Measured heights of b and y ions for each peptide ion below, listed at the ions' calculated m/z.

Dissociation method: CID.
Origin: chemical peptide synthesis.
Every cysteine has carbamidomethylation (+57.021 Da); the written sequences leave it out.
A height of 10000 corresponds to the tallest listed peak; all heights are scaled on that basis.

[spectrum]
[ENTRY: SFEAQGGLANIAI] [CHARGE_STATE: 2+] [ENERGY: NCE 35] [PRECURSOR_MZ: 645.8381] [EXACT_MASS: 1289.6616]
203.14 1355 y2,
235.11 643 b2,
316.22 763 y3,
364.15 1653 b3,
430.27 2892 y4,
435.19 2877 b4,
501.30 5133 y5,
563.25 6774 b5,
614.39 5310 y6,
620.27 1294 b6,
671.41 912 y7,
677.29 1777 b7,
728.43 10000 y8,
790.37 6303 b8,
856.49 2512 y9,
861.41 5546 b9,
927.53 2056 y10,
975.45 2247 b10,
1056.57 105 y11,
1088.54 6948 b11,
1159.57 3576 b12,
1203.64 27 y12

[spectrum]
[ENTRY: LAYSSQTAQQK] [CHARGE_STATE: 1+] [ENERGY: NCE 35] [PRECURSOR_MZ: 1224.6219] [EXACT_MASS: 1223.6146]
403.23 793 y3,
435.22 234 b4,
474.27 3079 y4,
522.26 465 b5,
575.31 4780 y5,
650.31 1158 b6,
703.37 1389 y6,
751.36 2047 b7,
790.41 3606 y7,
822.40 2725 b8,
877.44 6196 y8,
950.46 2971 b9,
1040.50 10000 y9,
1078.52 4299 b10,
1111.54 1309 y10

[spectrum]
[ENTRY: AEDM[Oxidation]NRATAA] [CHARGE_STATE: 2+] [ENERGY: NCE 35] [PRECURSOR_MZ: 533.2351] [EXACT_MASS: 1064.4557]
161.09 657 y2,
201.09 1553 b2,
245.14 202 y5^2,
262.14 705 y3,
433.20 3757 y8^2,
453.19 7197 b8^2,
463.15 330 b4,
488.71 10000 b9^2,
489.28 2507 y5,
497.72 3394 y9^2,
603.32 1245 y6,
733.29 1458 b6,
750.36 169 y7,
804.33 1781 b7,
865.38 2561 y8,
905.38 1180 b8

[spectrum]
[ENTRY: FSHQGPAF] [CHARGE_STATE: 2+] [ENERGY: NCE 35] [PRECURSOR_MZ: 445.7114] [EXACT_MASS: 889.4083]
166.09 6304 y1,
235.11 239 b2,
237.12 843 y2,
279.13 47 b5^2,
327.65 232 b6^2,
334.18 1136 y3,
363.17 2930 b7^2,
372.17 1864 b3,
372.18 1864 y7^2,
391.20 1418 y4,
500.23 1537 b4,
519.26 1146 y5,
557.25 1016 b5,
654.30 854 b6,
656.32 706 y6,
725.34 10000 b7,
743.35 961 y7

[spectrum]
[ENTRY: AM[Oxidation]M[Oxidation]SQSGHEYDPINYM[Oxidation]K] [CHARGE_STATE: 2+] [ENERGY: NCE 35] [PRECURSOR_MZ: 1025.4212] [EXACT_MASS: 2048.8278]
294.15 149 y2,
366.12 371 b3,
453.15 448 b4,
457.21 169 y3,
530.24 74 y8^2,
571.25 662 y4,
577.72 600 b10^2,
581.21 197 b5,
635.23 320 b11^2,
668.24 83 b6,
683.76 150 b12^2,
725.26 289 b7,
781.39 10000 y6,
797.32 324 b14^2,
799.35 273 y13^2,
842.87 196 y14^2,
862.32 542 b8,
878.85 509 b15^2,
896.42 752 y7,
916.38 1023 y15^2,
952.37 373 b16^2,
989.90 1580 y16^2,
991.36 751 b9,
1059.48 883 y8,
1154.42 311 b10,
1188.52 591 y9,
1269.45 7500 b11,
1325.58 144 y10,
1382.60 596 y11,
1469.64 445 y12,
1479.59 738 b13,
1593.63 236 b14,
1597.70 156 y13,
1756.69 287 b15

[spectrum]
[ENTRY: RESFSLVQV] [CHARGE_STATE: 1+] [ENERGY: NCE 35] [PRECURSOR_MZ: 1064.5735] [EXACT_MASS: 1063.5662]
345.21 265 y3,
373.18 277 b3,
458.30 81 y4,
520.25 743 b4,
545.33 102 y5,
607.28 1311 b5,
692.40 2140 y6,
720.37 1881 b6,
779.43 84 y7,
819.44 5425 b7,
908.47 162 y8,
947.49 10000 b8

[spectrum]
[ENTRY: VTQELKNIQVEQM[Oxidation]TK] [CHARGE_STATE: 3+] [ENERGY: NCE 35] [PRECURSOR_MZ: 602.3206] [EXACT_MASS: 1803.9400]
198.10 3 y3^2,
201.12 730 b2,
248.16 150 y2,
262.13 8 y4^2,
326.65 333 y5^2,
329.18 198 b3,
350.21 41 b6^2,
376.19 1205 y6^2,
395.20 371 y3,
407.23 251 b7^2,
440.22 1226 y7^2,
458.22 1003 b4,
463.77 1718 b8^2,
496.76 690 y8^2,
523.25 1803 y4,
527.80 5166 b9^2,
571.31 1677 b5,
577.33 3074 b10^2,
617.83 2708 y10^2,
641.85 859 b11^2,
652.30 4978 y5,
674.37 3582 y11^2,
699.40 518 b6,
705.88 356 b12^2,
738.89 6118 y12^2,
751.37 7715 y6,
779.40 579 b13^2,
802.92 10000 y13^2,
813.45 1362 b7,
829.92 1241 b14^2,
853.44 1582 y14^2,
879.42 2133 y7,
926.53 1517 b8,
992.51 19 y8,
1054.59 896 b9,
1106.55 72 y9,
1153.66 254 b10,
1282.70 16 b11,
1410.76 11 b12,
1476.77 5 y12

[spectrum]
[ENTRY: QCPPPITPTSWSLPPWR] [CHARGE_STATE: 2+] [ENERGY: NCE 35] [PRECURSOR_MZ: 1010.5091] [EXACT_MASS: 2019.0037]
289.10 115 b2,
361.20 116 y2,
386.15 267 b3,
458.25 397 y3,
483.20 201 b4,
555.30 7725 y4,
565.29 234 y9^2,
580.25 299 b5,
613.82 360 y10^2,
664.34 285 y11^2,
668.39 792 y5,
693.34 689 b6,
755.42 958 y6,
769.41 717 y13^2,
794.39 1100 b7,
817.94 994 y14^2,
891.44 316 b8,
941.50 1067 y7,
946.48 3535 y16^2,
992.49 10000 b9,
1028.53 637 y8,
1079.52 260 b10,
1129.58 409 y9,
1226.63 5361 y10,
1265.60 428 b11,
1327.68 3218 y11,
1352.63 331 b12,
1440.76 187 y12,
1465.71 2274 b13,
1537.82 692 y13,
1562.77 107 b14,
1634.87 708 y14,
1659.82 68 b15,
1731.92 1973 y15,
1845.90 176 b16,
1891.95 92 y16

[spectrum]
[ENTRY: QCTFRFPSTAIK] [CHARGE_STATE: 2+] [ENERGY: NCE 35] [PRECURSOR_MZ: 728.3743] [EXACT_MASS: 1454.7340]
260.20 2484 y2,
289.10 72 b2,
308.69 97 y6^2,
331.23 199 y3,
382.22 20 y7^2,
390.14 89 b3,
420.69 75 b6^2,
432.28 75 y4,
460.27 118 y8^2,
469.22 189 b7^2,
519.31 122 y5,
537.21 257 b4,
563.26 327 b9^2,
584.33 123 y10^2,
616.37 519 y6,
655.32 513 b11^2,
664.34 713 y11^2,
693.31 1020 b5,
763.43 174 y7,
840.38 443 b6,
919.54 56 y8,
937.43 396 b7,
1024.47 21 b8,
1066.60 78 y9,
1125.51 111 b9,
1167.65 66 y10,
1196.55 10000 b10,
1309.64 2150 b11,
1327.68 423 y11

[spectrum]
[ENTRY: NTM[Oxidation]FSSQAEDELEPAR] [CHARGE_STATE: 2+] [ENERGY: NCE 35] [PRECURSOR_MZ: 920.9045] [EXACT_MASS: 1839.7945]
343.21 10000 y3,
363.13 883 b3,
472.25 4976 y4,
510.20 974 b4,
515.25 63 y9^2,
579.28 677 y10^2,
585.34 1885 y5,
597.23 858 b5,
666.31 525 y12^2,
684.27 254 b6,
714.38 1562 y6,
739.84 68 y13^2,
812.32 1293 b7,
813.36 2715 y14^2,
829.41 3406 y7,
863.88 784 y15^2,
883.36 1310 b8,
958.45 3674 y8,
1012.40 1215 b9,
1029.48 5498 y9,
1127.43 1150 b10,
1157.54 1696 y10,
1244.58 3293 y11,
1256.47 971 b11,
1331.61 3652 y12,
1369.56 3206 b12,
1478.68 2427 y13,
1498.60 8901 b13,
1595.65 59 b14,
1625.71 120 y14,
1666.69 505 b15

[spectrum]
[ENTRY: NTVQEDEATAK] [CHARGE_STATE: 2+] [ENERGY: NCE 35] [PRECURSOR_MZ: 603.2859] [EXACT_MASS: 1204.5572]
216.10 1919 b2,
218.15 237 y2,
260.14 11 y5^2,
315.17 1820 b3,
319.20 563 y3,
382.18 9 y7^2,
390.23 432 y4,
443.22 499 b4,
446.21 432 y8^2,
495.74 1884 y9^2,
519.28 411 y5,
546.26 784 y10^2,
572.27 651 b5,
634.30 1197 y6,
687.29 252 b6,
763.35 2913 y7,
816.34 222 b7,
887.37 243 b8,
891.41 10000 y8,
988.42 311 b9,
990.47 4846 y9,
1059.46 341 b10,
1091.52 33 y10

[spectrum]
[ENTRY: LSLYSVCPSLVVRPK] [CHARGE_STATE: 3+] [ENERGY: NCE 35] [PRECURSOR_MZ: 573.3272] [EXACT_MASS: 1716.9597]
201.12 958 b2,
244.17 67 y2,
250.17 32 y4^2,
299.71 65 y5^2,
314.21 322 b3,
356.25 29 y6^2,
399.76 35 y7^2,
400.27 91 y3,
448.29 388 y8^2,
477.27 577 b4,
499.34 251 y4,
564.30 399 b5,
577.84 339 y10^2,
598.40 270 y5,
621.36 5146 y11^2,
663.37 96 b6,
702.89 8276 y12^2,
711.49 122 y6,
737.91 88 b13^2,
759.43 10000 y13^2,
786.43 62 b14^2,
798.52 229 y7,
802.95 5889 y14^2,
823.40 37 b7,
895.57 411 y8,
920.45 50 b8,
1007.49 17 b9,
1055.60 48 y9,
1120.57 21 b10,
1219.64 8 b11,
1241.70 1 y11

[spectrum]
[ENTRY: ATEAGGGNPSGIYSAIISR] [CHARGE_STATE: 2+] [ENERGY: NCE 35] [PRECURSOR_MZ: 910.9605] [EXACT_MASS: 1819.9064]
262.15 265 y2,
302.13 83 b3,
373.17 264 b4,
375.24 1096 y3,
430.19 107 b5,
487.21 146 b6,
488.32 750 y4,
490.28 119 y9^2,
544.24 176 b7,
559.36 505 y5,
582.32 211 y11^2,
639.35 140 y12^2,
646.39 1350 y6,
658.28 1847 b8,
667.86 124 y13^2,
696.37 271 y14^2,
724.88 782 y15^2,
755.33 388 b9,
760.40 1721 y16^2,
809.45 3201 y7,
824.92 983 y17^2,
842.36 513 b10,
875.44 875 y18^2,
899.39 301 b11,
922.54 565 y8,
979.56 1418 y9,
1012.47 1318 b12,
1066.59 335 y10,
1163.64 10000 y11,
1175.53 580 b13,
1262.56 330 b14,
1277.68 972 y12,
1333.60 398 b15,
1334.71 710 y13,
1391.73 860 y14,
1446.69 842 b16,
1448.75 851 y15,
1519.79 272 y16,
1559.77 842 b17,
1646.80 174 b18